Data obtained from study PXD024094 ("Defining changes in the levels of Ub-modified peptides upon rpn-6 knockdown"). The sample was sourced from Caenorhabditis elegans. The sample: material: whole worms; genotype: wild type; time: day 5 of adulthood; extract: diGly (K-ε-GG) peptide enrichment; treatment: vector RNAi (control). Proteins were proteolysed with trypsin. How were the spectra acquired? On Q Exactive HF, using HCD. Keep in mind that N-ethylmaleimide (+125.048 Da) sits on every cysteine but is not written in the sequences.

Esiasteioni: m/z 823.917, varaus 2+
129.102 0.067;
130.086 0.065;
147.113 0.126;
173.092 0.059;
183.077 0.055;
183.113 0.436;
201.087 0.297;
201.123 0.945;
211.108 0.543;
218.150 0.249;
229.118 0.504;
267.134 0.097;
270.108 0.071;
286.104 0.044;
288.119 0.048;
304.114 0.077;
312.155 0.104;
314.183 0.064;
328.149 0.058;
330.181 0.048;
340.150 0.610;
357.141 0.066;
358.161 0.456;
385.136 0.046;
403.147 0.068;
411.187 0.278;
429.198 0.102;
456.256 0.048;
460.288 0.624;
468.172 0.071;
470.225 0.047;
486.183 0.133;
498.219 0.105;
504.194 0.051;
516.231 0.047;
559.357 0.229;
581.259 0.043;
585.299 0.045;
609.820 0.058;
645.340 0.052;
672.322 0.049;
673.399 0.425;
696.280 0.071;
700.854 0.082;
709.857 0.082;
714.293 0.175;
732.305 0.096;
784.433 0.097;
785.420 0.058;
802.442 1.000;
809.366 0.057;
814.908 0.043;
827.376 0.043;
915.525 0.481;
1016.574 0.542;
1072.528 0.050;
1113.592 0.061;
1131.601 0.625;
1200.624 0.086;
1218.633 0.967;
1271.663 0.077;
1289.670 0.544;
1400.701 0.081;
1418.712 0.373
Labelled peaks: 129.10 is y1-H2O+, 130.09 is y1-NH3+, 147.11 is y1+, 173.09 is internal EA-CO, 183.08 is internal EA-H2O, 201.09 is internal EA, 201.12 is a2+, 211.11 is b2-H2O+, 218.15 is y2+, 229.12 is b2+, 270.11 is internal EAS-H2O, 286.10 is internal SDT-H2O, 288.12 is internal EAS, 304.11 is internal SDT, 314.18 is internal K(+114.04)A, 340.15 is b3-H2O+, 358.16 is b3+, 403.15 is internal EASD, 411.19 is b4-H2O+, 429.20 is b4+, 456.26 is internal NVK(+114.04), 460.29 is y3+, 498.22 is b5-H2O+, 516.23 is b5+, 559.36 is y4+, 585.30 is internal ENVK(+114.04), 609.82 is y10++, 645.34 is y11++, 673.40 is y5+, 700.85 is y12-H2O++, 709.86 is y12++, 714.29 is b7-H2O+, 732.31 is b7+, 784.43 is y6-H2O+, 785.42 is y6-NH3+, 802.44 is y6+, 814.91 is prec-H2O++, 827.38 is b8-H2O+, 915.53 is y7+, 1016.57 is y8+, 1113.59 is y9-H2O+, 1131.60 is y9+, 1200.62 is y10-H2O+, 1218.63 is y10+, 1271.66 is y11-H2O+, 1289.67 is y11+, 1400.70 is y12-H2O+, 1418.71 is y12+
Interpretation: EVEASDTIENVK(+114.04)AK [almost certain, 99%]
Formula: C68H115N19O28 | Intensity explained: 89% | Bond coverage: 12 of 13 | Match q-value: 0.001 | Measured neutral mass: 1645.819 Da | Residues the ladder does not order: E1-V2